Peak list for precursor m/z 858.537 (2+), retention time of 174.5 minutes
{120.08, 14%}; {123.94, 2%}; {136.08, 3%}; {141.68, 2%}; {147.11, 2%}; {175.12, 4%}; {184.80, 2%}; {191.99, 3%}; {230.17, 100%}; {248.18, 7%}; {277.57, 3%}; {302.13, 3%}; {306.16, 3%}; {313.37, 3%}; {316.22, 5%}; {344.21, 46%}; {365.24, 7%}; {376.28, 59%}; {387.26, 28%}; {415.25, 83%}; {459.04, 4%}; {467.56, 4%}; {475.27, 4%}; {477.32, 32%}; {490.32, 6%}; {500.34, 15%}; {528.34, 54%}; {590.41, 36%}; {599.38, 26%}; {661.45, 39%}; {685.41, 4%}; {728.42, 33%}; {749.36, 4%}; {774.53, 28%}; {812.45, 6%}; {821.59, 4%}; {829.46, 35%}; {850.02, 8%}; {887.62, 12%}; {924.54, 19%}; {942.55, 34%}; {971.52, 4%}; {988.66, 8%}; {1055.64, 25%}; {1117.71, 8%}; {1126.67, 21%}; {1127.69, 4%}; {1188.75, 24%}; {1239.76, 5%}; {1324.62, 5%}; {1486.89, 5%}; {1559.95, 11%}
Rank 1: [+229.1629]-NAIAETIIALTK[+229.1629]
Reliability: near certain, 99%
Other candidates: nothing close
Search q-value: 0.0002 | Protein: E3 ubiquitin-protein ligase MYCBP2 (MYCBP2, O75592) | Species: Homo sapiens | Observed mass: 1715.059 Da | Order taken from the database: none
Peak annotations:
ion	m/z
tag ion	230.17
internal-AET	302.13
a1	316.22
b1	344.21
y1	376.28
a2	387.26
b2	415.25
y2	477.32
a3	500.34
b3	528.34
y3	590.41
b4	599.38
y4	661.45
b5	728.42
y5	774.53
b6	829.46
prec-NH3(2+)	850.02
y6	887.62
b7-H2O	924.54
b7	942.55
y7	988.66
b8	1055.64
y8	1117.71
b9	1126.67
y9	1188.75
b10	1239.76

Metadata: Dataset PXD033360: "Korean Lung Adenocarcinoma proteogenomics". The sample was taken from Homo sapiens. Recorded for this sample: material: lung tissue; clinical group: never-smoker lung adenocarcinoma without EGFR or ALK alteration; extract: tryptic peptides, high-pH reversed-phase fraction, global proteome; fraction: 3. Digestion was done with trypsin. Mass spectrometer Q Exactive, fragmentation HCD.